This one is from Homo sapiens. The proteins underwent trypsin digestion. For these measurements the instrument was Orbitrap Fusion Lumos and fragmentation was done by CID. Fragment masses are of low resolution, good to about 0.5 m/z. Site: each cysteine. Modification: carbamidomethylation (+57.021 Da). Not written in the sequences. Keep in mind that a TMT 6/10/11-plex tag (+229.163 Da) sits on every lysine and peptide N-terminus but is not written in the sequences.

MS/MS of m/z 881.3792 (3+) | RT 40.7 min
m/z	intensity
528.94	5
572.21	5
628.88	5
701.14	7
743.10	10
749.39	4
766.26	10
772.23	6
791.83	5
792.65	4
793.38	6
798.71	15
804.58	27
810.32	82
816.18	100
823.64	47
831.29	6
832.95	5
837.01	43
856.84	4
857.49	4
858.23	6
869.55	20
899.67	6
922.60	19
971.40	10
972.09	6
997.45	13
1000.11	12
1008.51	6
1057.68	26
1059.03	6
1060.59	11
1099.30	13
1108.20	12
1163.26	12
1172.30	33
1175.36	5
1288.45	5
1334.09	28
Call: NEVNGTSEDIKS[+79.9663]EGDTQS[+79.9663]N
Match confidence: leaning
Could also be: NEVNGTSEDIKS[+79.9663]EGDT[+79.9663]QSN - doubtful
These differ only in where the modification sits.
Precursor neutral mass: 2641.116 Da
What each peak is under the best match:
b3+ 572.21
y9-H3PO4++ 628.88
y6+ 701.14
y11-H3PO4++ or b5+ 743.10
y11++ 791.83
b11++ 823.64
b12-H3PO4++ 858.23
b13-H3PO4++ 922.60
b13++ 971.40
y8+ 997.45
b14++ 1000.11
b15-H3PO4++ 1008.51
b15++ 1057.68
b16-H3PO4++ 1059.03
b8+ 1060.59
b16-H2O++ 1099.30
b16++ 1108.20
b17-H2O++ 1163.26
b17++ 1172.30
b9+ 1175.36
b10+ 1288.45